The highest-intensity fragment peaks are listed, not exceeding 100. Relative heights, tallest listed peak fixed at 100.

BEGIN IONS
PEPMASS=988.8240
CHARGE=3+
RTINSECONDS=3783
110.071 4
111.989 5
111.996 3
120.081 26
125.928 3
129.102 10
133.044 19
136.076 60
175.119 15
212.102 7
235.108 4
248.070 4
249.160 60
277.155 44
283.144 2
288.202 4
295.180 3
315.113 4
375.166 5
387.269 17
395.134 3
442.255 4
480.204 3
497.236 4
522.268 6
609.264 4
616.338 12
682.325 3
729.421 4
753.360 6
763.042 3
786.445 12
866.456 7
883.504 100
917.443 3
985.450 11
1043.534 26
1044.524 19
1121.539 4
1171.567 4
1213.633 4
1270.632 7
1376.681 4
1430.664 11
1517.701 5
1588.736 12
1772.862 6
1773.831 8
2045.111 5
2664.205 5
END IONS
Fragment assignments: 175.119 -> y1 | 288.202 -> y2 | 387.269 -> y3 | 616.338 -> y5 | 729.421 -> y6 | 786.445 -> y7 | 883.504 -> y8 | 442.255 -> y8^2 | 1043.534 -> y9 | 522.268 -> y9^2 | 1213.633 -> y11 | 1270.632 -> y12 | 1430.664 -> y13 | 1517.701 -> y14 | 1588.736 -> y15 | 1772.862 -> y17 | 277.155 -> b2 | 1121.539 -> b9 | 1376.681 -> b12 | 866.456 -> y8-17 | 249.160 -> a2 | 212.102 -> internal PN | 235.108 -> internal FS | 248.070 -> internal SC[Carbamidomethyl] | 315.113 -> internal C[Carbamidomethyl]PG | 375.166 -> internal PNY | 497.236 -> internal PGIND | 682.325 -> internal PNYVHA | 110.071 -> imm. H | 120.081 -> imm. F | 133.044 -> imm. C(cam) | 136.076 -> imm. Y
Peptide: IYFSPNYVHAAIASC[Carbamidomethyl]GGIC[Carbamidomethyl]PGINDVIR [99%]
PTMs: carbamidomethylation on C15 and carbamidomethylation on C19
Formula: C132H202N36O38S2
Precursor mass error: +2.7 ppm
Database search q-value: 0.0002
From protein: ATP-dependent 6-phosphofructokinase (pfk, S6A5C1)
Location: 70-96
Order not fixed by the main ion series: I1-Y2, F3-H9, A11-I12, G17-I18, N23-D24

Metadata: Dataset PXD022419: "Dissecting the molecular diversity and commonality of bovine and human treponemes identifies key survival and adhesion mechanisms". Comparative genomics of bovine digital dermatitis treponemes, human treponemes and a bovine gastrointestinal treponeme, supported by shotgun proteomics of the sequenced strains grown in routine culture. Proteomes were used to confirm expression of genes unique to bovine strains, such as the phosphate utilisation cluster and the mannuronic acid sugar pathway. The sample: organism: Treponema pedis; material: cell pellet. Digestion of the proteins employed trypsin. The instrument was Q Exactive.